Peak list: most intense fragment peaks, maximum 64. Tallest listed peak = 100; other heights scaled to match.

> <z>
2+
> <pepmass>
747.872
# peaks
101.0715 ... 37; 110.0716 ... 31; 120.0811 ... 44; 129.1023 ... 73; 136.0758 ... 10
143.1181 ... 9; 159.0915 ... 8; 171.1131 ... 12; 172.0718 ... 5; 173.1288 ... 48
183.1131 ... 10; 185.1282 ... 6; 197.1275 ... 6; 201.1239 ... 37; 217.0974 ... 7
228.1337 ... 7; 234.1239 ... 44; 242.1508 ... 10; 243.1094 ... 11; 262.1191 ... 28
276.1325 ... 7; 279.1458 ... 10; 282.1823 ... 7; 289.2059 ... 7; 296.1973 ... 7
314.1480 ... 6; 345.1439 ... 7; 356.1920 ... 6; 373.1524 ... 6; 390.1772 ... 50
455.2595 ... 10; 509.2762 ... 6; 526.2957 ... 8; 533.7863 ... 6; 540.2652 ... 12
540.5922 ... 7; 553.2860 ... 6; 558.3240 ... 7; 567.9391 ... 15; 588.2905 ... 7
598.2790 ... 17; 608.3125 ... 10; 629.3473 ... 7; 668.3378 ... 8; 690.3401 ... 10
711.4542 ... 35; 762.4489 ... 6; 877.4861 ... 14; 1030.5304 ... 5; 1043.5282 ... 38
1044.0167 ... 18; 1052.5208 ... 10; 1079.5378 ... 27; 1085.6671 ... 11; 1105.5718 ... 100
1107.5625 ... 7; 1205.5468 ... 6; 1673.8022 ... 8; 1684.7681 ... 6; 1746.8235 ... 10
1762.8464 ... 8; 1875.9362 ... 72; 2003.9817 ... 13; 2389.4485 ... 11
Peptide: NFQPMN(+0.98)ANFGLLK - 55%; else another sequence or form - 45%
Interpreted peaks: immonium Q 101.0715; immonium F 120.0811; y1-18 129.1023; a2 234.1239; b2 262.1191; b3-17 373.1524; b3 390.1772; y10^2 553.2860; y7 762.4489; y8 877.4861; y10 1105.5718

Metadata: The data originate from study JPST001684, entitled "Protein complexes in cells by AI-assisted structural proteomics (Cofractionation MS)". Sample origin: Bacillus subtilis subsp. subtilis str. 168. The protease used was trypsin. Instrument | Q Exactive.